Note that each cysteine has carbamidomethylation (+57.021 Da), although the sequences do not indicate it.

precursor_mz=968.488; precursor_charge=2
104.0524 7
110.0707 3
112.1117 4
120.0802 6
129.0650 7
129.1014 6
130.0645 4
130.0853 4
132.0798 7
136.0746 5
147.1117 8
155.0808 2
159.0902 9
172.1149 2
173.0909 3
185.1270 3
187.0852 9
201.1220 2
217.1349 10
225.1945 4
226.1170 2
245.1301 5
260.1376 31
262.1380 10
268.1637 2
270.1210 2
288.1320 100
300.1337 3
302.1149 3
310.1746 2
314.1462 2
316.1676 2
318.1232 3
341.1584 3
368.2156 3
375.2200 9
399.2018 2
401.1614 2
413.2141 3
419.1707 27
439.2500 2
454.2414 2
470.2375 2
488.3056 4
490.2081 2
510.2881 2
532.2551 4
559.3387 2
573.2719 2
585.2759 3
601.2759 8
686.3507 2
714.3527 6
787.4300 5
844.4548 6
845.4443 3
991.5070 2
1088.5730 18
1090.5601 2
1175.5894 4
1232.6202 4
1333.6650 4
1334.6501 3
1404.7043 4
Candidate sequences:
- TWMIATGSPFGPMAILDK (99%)
Modifications: none; Chemical formula: C89H138N20O24S2; Calculated monoisotopic mass: 1934.9634 Da; Bond coverage: 14 of 17; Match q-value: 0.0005; Order not fixed by the main ion series: T1-W2, P9-F10, P12-M13
Annotation: 104.0524: imm(M), 120.0802: imm(F), 129.1014: y(1)-H2O, 130.0853: y(1)-NH3, 147.1117: y(1), 155.0808: int GP, 159.0902: imm(W), 173.0909: int AT, 185.1270: int IA, 217.1349: int MI-CO, 245.1301: int MI, 260.1376: a(2), 262.1380: y(2), 270.1210: b(2)-H2O, 288.1320: b(2), 300.1337: int PMA, 316.1676: int MIA, 318.1232: int WM, 375.2200: y(3), 399.2018: int PFGP, 401.1614: b(3)-H2O, 419.1707: b(3), 488.3056: y(4), 532.2551: b(4), 559.3387: y(5), 585.2759: b(5)-H2O, 601.2759: int PFGPMA, 787.4300: y(7), 844.4548: y(8), 1088.5730: y(10), 1175.5894: y(11), 1232.6202: y(12), 1333.6650: y(13), 1404.7043: y(14)

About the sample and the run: Enzyme: trypsin. The mass spectrometer used for acquisition was Q Exactive. Multiply charged fragments may be listed at their singly charged m/z, since the data were charge-deconvoluted.